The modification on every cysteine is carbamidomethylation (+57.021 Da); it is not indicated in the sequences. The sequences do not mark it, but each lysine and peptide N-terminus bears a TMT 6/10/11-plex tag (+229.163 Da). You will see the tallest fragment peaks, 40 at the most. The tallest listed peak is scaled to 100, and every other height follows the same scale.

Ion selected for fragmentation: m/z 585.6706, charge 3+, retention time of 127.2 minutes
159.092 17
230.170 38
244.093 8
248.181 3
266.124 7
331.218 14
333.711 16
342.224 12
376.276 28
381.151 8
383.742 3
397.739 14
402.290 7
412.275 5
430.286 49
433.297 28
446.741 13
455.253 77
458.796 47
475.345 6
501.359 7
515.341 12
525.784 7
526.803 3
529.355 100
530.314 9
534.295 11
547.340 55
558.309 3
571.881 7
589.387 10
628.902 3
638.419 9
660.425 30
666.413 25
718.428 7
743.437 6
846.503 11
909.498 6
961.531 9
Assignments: y1+ +K 376.276, y2+ +G 433.297, y3+ +N 547.340, y4+ +L 660.425, y5+ +W 846.503, y6+ +D 961.531, b1+ +T 331.218, b2+ +V 430.286, b3+ +V 529.355, b4+ +H 666.413, b4++ 333.711, b5++ +Q 397.739, b6+ +D 909.498, b6++ 455.253, y3-NH3+ 530.314, b2-H2O+ 412.275, b6-NH3++ 446.741, a2+ 402.290, a3+ 501.359, a4+ 638.419, int. QD 244.093, int. HQ 266.124, int. HQD 381.151, immonium W 159.092, whole tag 230.170
Ranking:
* TVVHQDWLNGK: 0.99
Modifications: only the fixed ones
Mass error: +1.1 ppm
Bonds covered: 10 of 10
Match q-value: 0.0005
From protein: Immunoglobulin heavy constant gamma 2 (IGHG2, P01859)
Location: 186-196
Taxon: Homo sapiens
Precursor neutral mass: 1753.990 Da
Peptide ends: one end was not made by the enzyme
Order taken from the database: none

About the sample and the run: organism=Homo sapiens. Experimental condition: material: lung tissue; clinical group: never-smoker lung adenocarcinoma without EGFR or ALK alteration; extract: tryptic peptides, high-pH reversed-phase fraction, global proteome; fraction: 9. Proteins were cut into peptides with trypsin. Setup: Q Exactive, HCD.